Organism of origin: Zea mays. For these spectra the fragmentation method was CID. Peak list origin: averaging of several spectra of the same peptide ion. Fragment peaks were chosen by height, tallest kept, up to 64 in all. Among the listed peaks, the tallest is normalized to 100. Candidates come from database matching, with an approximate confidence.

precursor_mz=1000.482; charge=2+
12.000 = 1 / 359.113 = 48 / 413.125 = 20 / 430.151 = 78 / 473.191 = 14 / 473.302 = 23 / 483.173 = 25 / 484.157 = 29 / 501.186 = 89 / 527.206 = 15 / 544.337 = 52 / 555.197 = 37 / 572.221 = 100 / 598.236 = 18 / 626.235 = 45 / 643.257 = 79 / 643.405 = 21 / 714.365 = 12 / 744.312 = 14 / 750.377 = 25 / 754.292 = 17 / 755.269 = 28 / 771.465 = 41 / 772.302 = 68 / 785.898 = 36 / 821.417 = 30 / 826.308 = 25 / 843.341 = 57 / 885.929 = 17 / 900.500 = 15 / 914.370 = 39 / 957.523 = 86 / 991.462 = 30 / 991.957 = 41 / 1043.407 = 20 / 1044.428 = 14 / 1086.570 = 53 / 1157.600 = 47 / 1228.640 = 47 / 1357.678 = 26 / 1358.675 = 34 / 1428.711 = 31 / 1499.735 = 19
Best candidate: DNEAAAAEAAEGEGAVATKPK
Certainty: high, 99%
PTMs: none
Chemical formula: C82H134N24O34
Bond coverage: 15 of 20
Order not fixed by the main ion series: D1-N2, G14-A15, T18-K21
Fragment ions: 359.11: b3, 413.13: b4-NH3, 430.15: b4, 473.19: a5, 473.30: y4, 483.17: b5-H2O, 484.16: b5-NH3, 501.19: b5, 544.34: y5, 555.20: b6-NH3, 572.22: b6, 626.24: b7-NH3, 643.26: b7, 643.41: y6, 744.31: a8, 750.38: y16++, 754.29: b8-H2O, 755.27: b8-NH3, 771.47: y8, 772.30: b8, 785.90: y17++, 821.42: y18++, 826.31: b9-NH3, 843.34: b9, 885.93: y19++, 900.50: y9, 914.37: b10, 957.52: y10, 991.46: precursor-H2O++, 991.96: precursor-NH3++, 1043.41: b11, 1044.43: b11 isotope, 1086.57: y11, 1157.60: y12, 1228.64: y13, 1357.68: y14, 1358.68: y14 isotope, 1428.71: y15, 1499.74: y16